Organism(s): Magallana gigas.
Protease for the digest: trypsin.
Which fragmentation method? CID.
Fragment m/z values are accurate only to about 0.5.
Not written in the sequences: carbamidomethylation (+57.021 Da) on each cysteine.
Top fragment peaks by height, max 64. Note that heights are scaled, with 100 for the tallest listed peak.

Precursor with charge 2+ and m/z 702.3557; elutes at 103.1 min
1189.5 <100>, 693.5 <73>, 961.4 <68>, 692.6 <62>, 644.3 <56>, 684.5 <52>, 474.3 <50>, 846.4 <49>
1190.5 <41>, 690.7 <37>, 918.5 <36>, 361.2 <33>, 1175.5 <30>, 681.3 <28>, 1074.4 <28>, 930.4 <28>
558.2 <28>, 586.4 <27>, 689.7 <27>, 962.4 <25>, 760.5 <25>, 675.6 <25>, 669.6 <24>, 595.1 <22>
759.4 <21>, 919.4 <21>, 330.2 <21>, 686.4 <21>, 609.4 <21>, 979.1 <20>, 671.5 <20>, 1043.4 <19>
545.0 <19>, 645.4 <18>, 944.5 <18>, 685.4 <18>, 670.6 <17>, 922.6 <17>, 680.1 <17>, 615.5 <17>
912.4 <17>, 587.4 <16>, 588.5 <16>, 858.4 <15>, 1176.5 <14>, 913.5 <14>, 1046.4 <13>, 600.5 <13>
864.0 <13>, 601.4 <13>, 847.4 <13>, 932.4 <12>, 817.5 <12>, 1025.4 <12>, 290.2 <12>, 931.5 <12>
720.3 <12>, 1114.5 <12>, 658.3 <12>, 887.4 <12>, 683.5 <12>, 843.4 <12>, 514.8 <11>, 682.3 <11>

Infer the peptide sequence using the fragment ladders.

A neutral mass of 1402.697 Da follows from the precursor at m/z 702.3557 with charge 2+.

y ions in order from the C-terminus, measured from water plus a proton (19.018):
y2 290.2: +271.2 = a gap that fits D + R (order open)
y3 361.2: +71.0 = A
y4 474.3: +113.1 = L/I
y6 644.3: +170.0 = a gap that fits A + V, or G + L/I (order open)
y7 759.4: +115.1 = D
y8 846.4: +87.0 = S
y9 961.4: +115.0 = D
y10 1074.4: +113.0 = L/I
y11 1189.5: +115.1 = D
Step from the last y ion to MH+: 214.2 = a gap that fits D + V, or L/I + T (order open)

The b series is read from the N-terminus and starts from a proton (1.007):
b? 330.2: +329.2 = a gap of unknown composition
b? 558.2: +228.0 = a gap that fits D + L/I, or E + V, or M + P, or N + N (order open)
b? 760.5: +202.3 = a gap that fits A + M, or D + S, or T + T (order open)
b? 817.5: +57.0 = G
b? 930.4: +112.9 = L/I
b? 1043.4: +113.0 = L/I
b? 1114.5: +71.1 = A
Beyond the last b ion, up to the whole peptide (MH+, less water): 271.2 = a gap that fits D + R (order open)

Together the steps give [214.2 Da]DLDSDGLLA[271.2 Da], with each open stretch written as its mass. L stands for leucine or isoleucine, which have the same mass.

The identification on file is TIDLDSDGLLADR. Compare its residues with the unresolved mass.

214.2 = TI (calculated 214.132)
271.2 = DR (calculated 271.128)
Its calculated mass is 1402.694 Da, and the precursor gives 1402.697.

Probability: 99%
Peak assignments: y2+ at 290.2; b3+ at 330.2; y3+ at 361.2; y4+ at 474.3; b5+ at 558.2; y6+ at 644.3; p-H2O++ at 693.5; y7+ at 759.4; b7+ at 760.5; b8+ at 817.5; y8+ at 846.4; y8+ isotope at 847.4; b9-H2O+ at 912.4; b9+ at 930.4; b9+ isotope at 931.5; y9+ at 961.4; y9+ isotope at 962.4; b10+ at 1043.4; y10+ at 1074.4; b11+ at 1114.5; y11+ at 1189.5; y11+ isotope at 1190.5